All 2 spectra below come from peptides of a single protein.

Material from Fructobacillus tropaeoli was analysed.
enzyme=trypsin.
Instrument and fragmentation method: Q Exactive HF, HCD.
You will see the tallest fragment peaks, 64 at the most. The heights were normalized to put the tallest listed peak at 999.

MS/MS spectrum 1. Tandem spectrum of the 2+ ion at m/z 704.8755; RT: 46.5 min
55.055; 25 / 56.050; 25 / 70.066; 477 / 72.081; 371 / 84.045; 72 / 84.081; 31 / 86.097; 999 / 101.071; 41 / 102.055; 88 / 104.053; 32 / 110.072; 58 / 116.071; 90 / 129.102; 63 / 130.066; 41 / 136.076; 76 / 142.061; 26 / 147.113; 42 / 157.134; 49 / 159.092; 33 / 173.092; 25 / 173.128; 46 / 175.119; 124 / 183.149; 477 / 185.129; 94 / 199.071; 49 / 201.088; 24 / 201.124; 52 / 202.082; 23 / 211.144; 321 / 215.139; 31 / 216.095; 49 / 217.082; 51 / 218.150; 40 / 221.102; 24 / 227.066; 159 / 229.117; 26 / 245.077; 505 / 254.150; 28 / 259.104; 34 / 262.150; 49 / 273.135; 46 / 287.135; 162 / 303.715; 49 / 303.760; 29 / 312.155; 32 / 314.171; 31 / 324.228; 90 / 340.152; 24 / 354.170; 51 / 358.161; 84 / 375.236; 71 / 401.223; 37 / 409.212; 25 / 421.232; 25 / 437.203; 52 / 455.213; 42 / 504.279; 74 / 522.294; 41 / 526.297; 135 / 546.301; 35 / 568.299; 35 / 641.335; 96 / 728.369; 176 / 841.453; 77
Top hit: EDLPILSHEISR 0.99
Peak assignments:
55.055; 25 (none) / 56.050; 25 (none) / 70.066; 477 (imm. P) / 72.081; 371 (none) / 84.045; 72 (imm. E-H2O) / 84.081; 31 (none) / 86.097; 999 (imm. L/I) / 101.071; 41 (none) / 102.055; 88 (a1) / 104.053; 32 (none) / 110.072; 58 (imm. H) / 116.071; 90 (none) / 129.102; 63 (none) / 130.066; 41 (none) / 136.076; 76 (none) / 142.061; 26 (none) / 147.113; 42 (none) / 157.134; 49 (none) / 159.092; 33 (none) / 173.092; 25 (none) / 173.128; 46 (int LS-CO) / 175.119; 124 (y1) / 183.149; 477 (int LP-CO) / 185.129; 94 (none) / 199.071; 49 (none) / 201.088; 24 (none) / 201.124; 52 (int LS) / 202.082; 23 (none) / 211.144; 321 (int LP) / 215.139; 31 (none) / 216.095; 49 (none) / 217.082; 51 (a2) / 218.150; 40 (none) / 221.102; 24 (none) / 227.066; 159 (b2-H2O) / 229.117; 26 (int DL) / 245.077; 505 (b2) / 254.150; 28 (none) / 259.104; 34 (none) / 262.150; 49 (y2) / 273.135; 46 (none) / 287.135; 162 (none) / 303.715; 49 (none) / 303.760; 29 (none) / 312.155; 32 (none) / 314.171; 31 (none) / 324.228; 90 (int LPI) / 340.152; 24 (b3-H2O) / 354.170; 51 (none) / 358.161; 84 (b3) / 375.236; 71 (y3) / 401.223; 37 (none) / 409.212; 25 (none) / 421.232; 25 (y7 2+) / 437.203; 52 (b4-H2O) / 455.213; 42 (b4) / 504.279; 74 (y4) / 522.294; 41 (none) / 526.297; 135 (y9 2+) / 546.301; 35 (none) / 568.299; 35 (b5) / 641.335; 96 (y5) / 728.369; 176 (y6) / 841.453; 77 (y7)

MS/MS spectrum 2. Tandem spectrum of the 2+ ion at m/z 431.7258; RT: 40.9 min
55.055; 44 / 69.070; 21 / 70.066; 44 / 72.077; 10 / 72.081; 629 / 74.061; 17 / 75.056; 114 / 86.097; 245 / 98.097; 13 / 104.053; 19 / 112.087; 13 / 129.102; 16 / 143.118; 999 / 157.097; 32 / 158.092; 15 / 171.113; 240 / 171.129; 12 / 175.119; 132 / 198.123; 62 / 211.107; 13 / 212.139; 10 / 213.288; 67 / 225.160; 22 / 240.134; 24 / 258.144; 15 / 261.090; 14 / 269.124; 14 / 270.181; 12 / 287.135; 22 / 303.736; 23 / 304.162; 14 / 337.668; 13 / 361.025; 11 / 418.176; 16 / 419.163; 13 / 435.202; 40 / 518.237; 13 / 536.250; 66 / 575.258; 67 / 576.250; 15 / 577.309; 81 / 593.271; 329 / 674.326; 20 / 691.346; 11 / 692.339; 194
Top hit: GIVGTMER 0.99
Peak assignments:
55.055; 44 (none) / 69.070; 21 (none) / 70.066; 44 (none) / 72.077; 10 (none) / 72.081; 629 (imm. V) / 74.061; 17 (imm. T) / 75.056; 114 (none) / 86.097; 245 (imm. L/I) / 98.097; 13 (none) / 104.053; 19 (imm. M) / 112.087; 13 (imm. R-NH3) / 129.102; 16 (int VG-CO) / 143.118; 999 (a2) / 157.097; 32 (int VG) / 158.092; 15 (y1-NH3) / 171.113; 240 (b2) / 171.129; 12 (none) / 175.119; 132 (y1) / 198.123; 62 (none) / 211.107; 13 (none) / 212.139; 10 (none) / 213.288; 67 (none) / 225.160; 22 (none) / 240.134; 24 (int VGT-H2O) / 258.144; 15 (int VGT) / 261.090; 14 (int ME) / 269.124; 14 (none) / 270.181; 12 (b3) / 287.135; 22 (y2-NH3) / 303.736; 23 (none) / 304.162; 14 (y2) / 337.668; 13 (y6-H2O 2+) / 361.025; 11 (none) / 418.176; 16 (y3-NH3) / 419.163; 13 (int GTME) / 435.202; 40 (y3) / 518.237; 13 (y4-H2O) / 536.250; 66 (y4) / 575.258; 67 (y5-H2O) / 576.250; 15 (y5-NH3) / 577.309; 81 (none) / 593.271; 329 (y5) / 674.326; 20 (y6-H2O) / 691.346; 11 (none) / 692.339; 194 (y6)

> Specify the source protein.
Threonine--tRNA ligase (thrS, A0A3F3GWV5).

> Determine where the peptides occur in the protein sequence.
EDLPILSHEISR (136-147), GIVGTMER (524-531).

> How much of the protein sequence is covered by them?
Covered: 20 of 652 residues = 3%.